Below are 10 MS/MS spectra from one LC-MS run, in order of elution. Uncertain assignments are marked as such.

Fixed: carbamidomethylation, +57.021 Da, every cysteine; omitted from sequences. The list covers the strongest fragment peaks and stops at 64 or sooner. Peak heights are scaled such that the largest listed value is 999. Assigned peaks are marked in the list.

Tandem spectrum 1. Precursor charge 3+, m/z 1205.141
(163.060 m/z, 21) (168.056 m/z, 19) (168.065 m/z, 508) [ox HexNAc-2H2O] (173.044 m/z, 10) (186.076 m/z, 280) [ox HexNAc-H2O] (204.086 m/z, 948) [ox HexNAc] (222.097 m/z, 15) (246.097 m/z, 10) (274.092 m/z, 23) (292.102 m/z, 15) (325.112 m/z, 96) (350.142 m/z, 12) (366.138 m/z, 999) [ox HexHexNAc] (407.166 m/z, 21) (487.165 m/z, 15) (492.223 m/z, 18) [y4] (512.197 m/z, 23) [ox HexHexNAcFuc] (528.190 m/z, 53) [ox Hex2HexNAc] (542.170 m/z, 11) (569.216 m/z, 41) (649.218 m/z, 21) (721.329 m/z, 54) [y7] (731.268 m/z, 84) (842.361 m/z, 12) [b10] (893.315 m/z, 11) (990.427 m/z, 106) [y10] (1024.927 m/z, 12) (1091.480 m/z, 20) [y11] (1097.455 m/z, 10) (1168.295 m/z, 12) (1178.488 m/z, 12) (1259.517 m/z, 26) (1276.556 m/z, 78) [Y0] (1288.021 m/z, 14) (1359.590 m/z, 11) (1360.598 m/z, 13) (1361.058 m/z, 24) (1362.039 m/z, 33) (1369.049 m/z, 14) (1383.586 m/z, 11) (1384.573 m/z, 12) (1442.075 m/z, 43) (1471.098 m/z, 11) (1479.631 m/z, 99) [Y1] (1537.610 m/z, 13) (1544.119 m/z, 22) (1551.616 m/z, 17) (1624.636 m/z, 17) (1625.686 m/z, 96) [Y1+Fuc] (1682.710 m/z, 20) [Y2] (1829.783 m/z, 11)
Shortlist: {"NATPGDTGAGCQK with an N-glycan of about 2337 Da, composition not settled": "very likely"}

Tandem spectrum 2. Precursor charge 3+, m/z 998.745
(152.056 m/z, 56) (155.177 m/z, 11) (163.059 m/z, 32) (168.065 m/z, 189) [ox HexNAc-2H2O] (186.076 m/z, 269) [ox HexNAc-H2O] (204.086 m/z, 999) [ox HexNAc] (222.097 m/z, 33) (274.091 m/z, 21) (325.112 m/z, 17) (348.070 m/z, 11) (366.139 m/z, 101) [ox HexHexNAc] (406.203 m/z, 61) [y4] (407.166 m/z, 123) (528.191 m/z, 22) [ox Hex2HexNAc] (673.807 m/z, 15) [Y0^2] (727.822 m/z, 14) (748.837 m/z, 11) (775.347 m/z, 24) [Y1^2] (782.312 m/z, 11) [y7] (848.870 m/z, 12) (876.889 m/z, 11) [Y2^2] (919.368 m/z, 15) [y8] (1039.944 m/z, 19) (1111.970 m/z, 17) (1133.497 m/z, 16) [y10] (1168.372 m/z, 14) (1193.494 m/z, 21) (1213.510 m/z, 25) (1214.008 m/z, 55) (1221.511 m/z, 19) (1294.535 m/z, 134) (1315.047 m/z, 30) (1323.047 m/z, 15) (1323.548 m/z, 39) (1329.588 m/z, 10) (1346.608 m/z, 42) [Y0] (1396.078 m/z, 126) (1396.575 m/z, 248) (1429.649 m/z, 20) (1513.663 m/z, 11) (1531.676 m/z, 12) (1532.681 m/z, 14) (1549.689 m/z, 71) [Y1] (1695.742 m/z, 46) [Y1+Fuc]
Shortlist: {"N(HexNAc5Hex3Fuc1)VTLHCTDGSSR": "very likely"}
Chemical formula: C116H192N24O65S

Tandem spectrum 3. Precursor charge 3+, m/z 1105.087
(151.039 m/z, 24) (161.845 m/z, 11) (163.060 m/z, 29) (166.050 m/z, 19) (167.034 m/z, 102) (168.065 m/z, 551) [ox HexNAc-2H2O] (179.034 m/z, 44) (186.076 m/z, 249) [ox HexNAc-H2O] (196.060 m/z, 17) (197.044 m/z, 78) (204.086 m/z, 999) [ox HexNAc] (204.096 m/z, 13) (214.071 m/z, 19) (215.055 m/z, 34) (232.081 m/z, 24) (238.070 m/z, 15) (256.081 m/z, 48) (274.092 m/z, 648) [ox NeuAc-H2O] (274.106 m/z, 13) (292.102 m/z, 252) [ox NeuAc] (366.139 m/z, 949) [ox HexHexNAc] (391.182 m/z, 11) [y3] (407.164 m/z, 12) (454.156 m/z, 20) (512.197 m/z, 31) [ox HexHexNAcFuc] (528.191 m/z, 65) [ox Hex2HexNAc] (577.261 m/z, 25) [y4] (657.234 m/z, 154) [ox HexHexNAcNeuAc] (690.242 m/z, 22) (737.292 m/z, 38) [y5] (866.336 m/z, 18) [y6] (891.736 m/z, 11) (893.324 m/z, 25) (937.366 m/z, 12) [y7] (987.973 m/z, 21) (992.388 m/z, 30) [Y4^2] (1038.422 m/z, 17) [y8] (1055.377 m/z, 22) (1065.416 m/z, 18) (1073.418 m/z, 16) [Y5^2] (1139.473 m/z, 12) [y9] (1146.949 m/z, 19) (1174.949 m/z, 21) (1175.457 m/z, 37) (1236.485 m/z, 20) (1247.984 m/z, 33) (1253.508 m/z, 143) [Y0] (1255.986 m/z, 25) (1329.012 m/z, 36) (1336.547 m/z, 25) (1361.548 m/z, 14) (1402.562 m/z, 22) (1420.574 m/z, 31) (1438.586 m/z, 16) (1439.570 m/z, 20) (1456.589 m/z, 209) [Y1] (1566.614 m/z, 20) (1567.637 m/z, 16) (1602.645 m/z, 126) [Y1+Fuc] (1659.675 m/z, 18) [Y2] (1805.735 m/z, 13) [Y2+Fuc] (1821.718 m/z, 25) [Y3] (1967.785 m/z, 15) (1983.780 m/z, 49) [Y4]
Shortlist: {"N(HexNAc4Hex5Fuc1NeuAc1)TTAECWDEK": "very likely"}
Chemical formula: C130H205N19O78S

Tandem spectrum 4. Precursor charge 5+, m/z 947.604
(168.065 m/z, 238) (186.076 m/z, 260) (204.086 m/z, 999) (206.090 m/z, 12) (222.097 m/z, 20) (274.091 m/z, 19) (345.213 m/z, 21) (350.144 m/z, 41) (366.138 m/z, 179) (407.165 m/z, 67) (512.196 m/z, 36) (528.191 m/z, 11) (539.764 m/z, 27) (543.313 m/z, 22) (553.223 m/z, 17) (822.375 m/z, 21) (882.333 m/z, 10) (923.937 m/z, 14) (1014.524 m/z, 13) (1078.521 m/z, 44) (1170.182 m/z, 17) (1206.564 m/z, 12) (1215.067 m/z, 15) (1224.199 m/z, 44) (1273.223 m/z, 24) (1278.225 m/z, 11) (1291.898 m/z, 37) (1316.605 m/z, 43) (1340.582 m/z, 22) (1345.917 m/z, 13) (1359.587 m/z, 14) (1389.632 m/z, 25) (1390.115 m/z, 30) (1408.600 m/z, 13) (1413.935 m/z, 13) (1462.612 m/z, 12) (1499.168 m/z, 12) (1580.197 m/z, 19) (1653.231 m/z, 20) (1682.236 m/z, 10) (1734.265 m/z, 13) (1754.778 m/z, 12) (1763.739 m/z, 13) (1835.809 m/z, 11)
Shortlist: no reliable match

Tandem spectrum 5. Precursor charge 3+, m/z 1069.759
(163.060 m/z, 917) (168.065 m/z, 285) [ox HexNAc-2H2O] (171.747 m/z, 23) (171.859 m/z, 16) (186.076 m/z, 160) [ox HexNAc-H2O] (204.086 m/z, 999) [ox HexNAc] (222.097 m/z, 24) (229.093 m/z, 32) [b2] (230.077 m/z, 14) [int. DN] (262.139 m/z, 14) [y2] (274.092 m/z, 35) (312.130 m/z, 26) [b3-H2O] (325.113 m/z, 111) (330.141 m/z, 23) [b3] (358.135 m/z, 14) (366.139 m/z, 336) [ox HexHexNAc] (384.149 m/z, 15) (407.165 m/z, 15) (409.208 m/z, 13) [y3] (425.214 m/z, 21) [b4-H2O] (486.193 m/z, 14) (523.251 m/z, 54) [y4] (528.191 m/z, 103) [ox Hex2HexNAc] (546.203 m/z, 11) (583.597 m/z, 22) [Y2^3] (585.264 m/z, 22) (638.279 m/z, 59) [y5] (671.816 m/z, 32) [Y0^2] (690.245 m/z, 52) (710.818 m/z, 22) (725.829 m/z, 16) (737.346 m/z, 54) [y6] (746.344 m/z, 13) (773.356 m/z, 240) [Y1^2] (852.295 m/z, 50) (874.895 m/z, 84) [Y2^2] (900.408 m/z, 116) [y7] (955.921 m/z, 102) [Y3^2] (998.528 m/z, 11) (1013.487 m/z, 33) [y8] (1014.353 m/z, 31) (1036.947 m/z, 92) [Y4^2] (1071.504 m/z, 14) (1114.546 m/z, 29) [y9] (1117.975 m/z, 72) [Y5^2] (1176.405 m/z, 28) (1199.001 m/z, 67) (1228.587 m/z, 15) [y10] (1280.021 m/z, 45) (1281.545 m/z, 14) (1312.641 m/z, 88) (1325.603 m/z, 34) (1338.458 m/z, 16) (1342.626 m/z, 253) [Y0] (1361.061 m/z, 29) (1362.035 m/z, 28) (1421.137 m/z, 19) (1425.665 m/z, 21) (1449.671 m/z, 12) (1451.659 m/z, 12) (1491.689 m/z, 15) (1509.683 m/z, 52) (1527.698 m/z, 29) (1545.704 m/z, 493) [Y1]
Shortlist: {"N(HexNAc2Hex9)NTIYVDNFDK": "very likely"}
Chemical formula: C129H203N17O76

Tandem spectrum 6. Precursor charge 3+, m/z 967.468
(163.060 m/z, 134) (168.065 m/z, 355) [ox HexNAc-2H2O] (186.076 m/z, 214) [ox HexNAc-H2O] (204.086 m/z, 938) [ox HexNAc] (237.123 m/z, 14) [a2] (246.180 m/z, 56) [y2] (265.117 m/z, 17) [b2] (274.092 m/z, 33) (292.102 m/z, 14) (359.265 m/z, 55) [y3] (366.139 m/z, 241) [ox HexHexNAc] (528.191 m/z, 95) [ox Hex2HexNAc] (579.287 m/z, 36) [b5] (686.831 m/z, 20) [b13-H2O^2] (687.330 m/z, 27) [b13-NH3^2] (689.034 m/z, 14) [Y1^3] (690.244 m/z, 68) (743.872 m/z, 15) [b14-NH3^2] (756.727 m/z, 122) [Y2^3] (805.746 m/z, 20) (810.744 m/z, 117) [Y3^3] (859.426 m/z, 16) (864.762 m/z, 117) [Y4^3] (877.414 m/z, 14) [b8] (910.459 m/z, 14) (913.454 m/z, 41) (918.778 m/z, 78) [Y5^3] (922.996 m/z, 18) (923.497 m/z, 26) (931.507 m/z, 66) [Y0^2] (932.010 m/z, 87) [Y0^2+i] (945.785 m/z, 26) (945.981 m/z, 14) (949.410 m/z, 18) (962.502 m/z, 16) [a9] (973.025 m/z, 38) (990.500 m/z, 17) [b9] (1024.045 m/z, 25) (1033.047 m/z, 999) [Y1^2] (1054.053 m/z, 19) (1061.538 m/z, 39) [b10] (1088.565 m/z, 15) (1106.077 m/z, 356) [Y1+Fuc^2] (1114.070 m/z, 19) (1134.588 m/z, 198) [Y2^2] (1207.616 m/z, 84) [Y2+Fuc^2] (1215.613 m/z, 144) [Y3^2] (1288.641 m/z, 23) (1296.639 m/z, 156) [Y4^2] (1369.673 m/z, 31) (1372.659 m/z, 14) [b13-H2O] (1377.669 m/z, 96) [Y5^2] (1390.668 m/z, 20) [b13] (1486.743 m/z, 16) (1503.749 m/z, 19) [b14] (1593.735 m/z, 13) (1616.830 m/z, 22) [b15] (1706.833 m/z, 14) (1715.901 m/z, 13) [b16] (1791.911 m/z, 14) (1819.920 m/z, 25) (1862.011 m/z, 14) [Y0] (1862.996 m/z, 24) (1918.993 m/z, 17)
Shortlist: {"YTGTRPSNLANNTILVK carrying about 1038 Da of N-glycan of unsettled composition": "very likely"}

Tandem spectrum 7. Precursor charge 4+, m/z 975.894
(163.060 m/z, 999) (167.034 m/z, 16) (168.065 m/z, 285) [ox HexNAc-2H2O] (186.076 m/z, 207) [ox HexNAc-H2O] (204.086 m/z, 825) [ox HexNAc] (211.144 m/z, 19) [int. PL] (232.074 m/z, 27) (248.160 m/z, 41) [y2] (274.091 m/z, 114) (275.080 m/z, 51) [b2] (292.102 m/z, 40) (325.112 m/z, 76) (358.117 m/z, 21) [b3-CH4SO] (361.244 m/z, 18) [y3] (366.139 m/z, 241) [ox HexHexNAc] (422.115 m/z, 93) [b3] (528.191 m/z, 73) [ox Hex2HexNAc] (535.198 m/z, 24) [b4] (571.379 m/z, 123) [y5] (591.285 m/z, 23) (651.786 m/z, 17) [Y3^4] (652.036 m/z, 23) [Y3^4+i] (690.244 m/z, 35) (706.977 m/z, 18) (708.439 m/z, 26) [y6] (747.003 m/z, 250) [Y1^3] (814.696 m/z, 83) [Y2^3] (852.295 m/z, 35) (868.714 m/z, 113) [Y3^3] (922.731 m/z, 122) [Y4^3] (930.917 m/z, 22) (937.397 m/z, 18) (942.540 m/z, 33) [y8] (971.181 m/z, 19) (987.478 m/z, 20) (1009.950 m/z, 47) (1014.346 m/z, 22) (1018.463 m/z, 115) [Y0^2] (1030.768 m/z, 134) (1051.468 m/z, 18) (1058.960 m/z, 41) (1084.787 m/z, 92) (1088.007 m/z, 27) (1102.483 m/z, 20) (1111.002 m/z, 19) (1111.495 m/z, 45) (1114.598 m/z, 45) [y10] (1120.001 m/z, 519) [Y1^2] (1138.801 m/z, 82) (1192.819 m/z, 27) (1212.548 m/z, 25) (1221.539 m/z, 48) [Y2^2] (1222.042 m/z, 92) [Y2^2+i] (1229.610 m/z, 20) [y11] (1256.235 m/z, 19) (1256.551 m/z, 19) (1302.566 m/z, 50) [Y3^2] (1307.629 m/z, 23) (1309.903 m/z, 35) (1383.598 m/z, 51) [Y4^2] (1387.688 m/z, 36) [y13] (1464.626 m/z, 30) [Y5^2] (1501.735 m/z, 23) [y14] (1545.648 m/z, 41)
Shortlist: {"CNM(ox)INGTDGDSFHPLITK plus an N-glycan near 1865 Da; its composition is open": "very likely"}

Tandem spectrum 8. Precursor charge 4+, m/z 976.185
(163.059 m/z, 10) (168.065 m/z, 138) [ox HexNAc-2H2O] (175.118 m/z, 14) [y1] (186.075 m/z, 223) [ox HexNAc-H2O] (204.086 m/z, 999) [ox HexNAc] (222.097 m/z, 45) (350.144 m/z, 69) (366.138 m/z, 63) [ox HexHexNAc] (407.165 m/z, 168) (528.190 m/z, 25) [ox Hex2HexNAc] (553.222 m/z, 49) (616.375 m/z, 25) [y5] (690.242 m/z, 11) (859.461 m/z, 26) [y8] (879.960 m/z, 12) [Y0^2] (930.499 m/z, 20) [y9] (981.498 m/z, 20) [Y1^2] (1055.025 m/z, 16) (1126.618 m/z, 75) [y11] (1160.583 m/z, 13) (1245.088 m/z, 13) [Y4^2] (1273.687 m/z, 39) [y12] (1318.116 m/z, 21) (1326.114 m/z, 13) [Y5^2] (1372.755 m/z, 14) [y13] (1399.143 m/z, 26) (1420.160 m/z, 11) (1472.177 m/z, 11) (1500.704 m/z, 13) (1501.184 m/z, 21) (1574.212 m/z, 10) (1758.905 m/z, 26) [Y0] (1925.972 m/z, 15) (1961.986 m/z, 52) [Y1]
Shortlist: {"NGSGAVFPVAGADVQTLR, glycosylated (about 2143 Da of glycan, composition uncertain)": "very likely"}

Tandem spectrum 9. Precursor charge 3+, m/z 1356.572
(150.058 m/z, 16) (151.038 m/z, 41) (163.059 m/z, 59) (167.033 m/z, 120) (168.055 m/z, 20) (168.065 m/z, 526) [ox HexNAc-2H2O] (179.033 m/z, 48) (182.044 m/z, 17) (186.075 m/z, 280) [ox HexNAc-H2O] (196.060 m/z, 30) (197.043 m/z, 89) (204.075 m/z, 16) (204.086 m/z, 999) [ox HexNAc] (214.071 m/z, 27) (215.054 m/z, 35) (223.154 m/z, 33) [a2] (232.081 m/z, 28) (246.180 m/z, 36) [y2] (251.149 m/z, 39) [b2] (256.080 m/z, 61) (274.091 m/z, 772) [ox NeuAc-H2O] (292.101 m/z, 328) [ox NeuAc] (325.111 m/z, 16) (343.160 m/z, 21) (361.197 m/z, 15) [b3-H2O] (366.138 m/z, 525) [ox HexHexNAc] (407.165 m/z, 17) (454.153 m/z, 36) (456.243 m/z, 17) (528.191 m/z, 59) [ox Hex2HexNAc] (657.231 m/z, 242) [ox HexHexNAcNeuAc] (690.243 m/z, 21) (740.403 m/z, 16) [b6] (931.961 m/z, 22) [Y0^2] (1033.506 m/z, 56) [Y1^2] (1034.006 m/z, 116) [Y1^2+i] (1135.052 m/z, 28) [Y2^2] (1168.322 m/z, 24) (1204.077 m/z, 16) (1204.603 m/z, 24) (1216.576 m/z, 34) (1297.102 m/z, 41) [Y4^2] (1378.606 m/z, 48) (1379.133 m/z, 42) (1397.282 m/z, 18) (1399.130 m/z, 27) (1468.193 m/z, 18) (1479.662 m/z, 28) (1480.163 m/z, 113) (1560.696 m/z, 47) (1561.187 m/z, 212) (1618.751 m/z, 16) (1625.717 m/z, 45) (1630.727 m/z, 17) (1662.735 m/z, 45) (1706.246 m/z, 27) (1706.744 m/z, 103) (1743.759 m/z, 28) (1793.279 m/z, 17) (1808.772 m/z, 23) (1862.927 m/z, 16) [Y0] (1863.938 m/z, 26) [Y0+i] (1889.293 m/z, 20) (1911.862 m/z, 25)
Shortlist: {"HLQTFLEN(HexNAc4Hex5NeuAc2)ITSSMDVK": "very likely"}
Chemical formula: C165H267N27O88S

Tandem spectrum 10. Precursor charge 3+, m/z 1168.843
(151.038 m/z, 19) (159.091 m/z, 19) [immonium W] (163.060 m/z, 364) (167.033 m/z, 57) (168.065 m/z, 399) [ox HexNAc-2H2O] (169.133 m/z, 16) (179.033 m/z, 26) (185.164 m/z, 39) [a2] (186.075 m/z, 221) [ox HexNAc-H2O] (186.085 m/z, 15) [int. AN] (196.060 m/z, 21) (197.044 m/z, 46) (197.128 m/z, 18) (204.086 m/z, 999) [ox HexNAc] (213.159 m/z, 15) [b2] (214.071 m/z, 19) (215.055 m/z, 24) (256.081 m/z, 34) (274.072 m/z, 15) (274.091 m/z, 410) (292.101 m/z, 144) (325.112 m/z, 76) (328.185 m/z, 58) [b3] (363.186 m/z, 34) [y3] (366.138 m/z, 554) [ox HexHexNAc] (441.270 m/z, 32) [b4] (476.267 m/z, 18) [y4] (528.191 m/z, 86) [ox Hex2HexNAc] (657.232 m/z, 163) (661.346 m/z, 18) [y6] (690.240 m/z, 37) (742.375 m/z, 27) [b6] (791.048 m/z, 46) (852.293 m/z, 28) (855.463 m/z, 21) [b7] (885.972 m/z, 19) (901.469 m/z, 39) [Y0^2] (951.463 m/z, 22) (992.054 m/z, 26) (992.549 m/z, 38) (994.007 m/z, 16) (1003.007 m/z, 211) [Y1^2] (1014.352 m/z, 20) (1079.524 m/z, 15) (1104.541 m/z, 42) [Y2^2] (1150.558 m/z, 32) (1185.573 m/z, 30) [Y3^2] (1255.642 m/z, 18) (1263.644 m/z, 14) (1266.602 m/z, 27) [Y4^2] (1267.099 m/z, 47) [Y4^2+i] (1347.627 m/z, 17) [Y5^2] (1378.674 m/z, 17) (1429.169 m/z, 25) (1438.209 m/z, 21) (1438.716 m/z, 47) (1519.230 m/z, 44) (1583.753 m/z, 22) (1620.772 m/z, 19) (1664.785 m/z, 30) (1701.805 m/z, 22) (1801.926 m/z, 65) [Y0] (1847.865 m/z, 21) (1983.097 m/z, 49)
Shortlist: {"VIDLWDLAQSANLTDK plus an N-glycan near 1703 Da; its composition is open": "very likely"}

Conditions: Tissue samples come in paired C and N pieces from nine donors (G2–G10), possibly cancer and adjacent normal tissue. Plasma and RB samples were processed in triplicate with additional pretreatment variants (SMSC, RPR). Proteins digested either in solution (ISD) or by protein aggregation capture (PAC); optional plasma pretreatments coded SMSC and RPR; LC-MS/MS proteomics. Digestion was done with trypsin. Fragmented using HCD.